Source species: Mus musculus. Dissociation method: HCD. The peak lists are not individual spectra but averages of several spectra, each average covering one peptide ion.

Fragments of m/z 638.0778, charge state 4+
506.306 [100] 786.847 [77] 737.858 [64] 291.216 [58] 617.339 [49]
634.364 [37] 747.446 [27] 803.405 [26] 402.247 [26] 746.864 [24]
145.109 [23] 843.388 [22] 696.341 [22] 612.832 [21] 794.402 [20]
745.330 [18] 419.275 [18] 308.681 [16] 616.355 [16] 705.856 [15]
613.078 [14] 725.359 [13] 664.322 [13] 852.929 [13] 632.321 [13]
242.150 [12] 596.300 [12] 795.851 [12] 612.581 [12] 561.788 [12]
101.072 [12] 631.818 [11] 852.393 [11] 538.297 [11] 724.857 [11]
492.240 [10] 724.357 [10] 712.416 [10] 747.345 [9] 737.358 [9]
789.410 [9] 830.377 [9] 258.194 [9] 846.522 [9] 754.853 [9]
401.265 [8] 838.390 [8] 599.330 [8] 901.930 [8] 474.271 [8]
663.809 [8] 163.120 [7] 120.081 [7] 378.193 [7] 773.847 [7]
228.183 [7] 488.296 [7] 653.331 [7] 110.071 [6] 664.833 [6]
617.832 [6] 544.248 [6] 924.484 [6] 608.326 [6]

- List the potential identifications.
  * (itraq4)-ISEM(ox)GGK(itraq4)DS(ph)AETLVLQSQK(itraq4): 95%

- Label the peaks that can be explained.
  y3 506.306; b12-H2O(2+) 786.847; y1 291.216; y4-NH3 617.339; y4 634.364; y5 747.446; b13-H3PO4(2+) 803.405; y2-NH3 402.247; b12-H3PO4(2+) 746.864; cleaved tag 145.109; b13-H2O(2+) 843.388; b11-H3PO4(2+) 696.341; b11(2+) 745.330; y2 419.275; y4-H2O(2+) 308.681; y4-H2O 616.355; y11-NH3(2+) 705.856; b14-H3PO4(2+) 852.929; b10-H3PO4(2+) 13C 632.321; int LQ 242.150; b9-H3PO4(2+) 596.300; b12(2+) 795.851; b8(2+) 561.788; Q immonium 101.072; b10-H3PO4(2+) 631.818; b13(2+) 852.393; b1 258.194; y6 846.522; y2-H2O 401.265; b14(2+) 901.930; b3 474.271; y3-H2O 488.296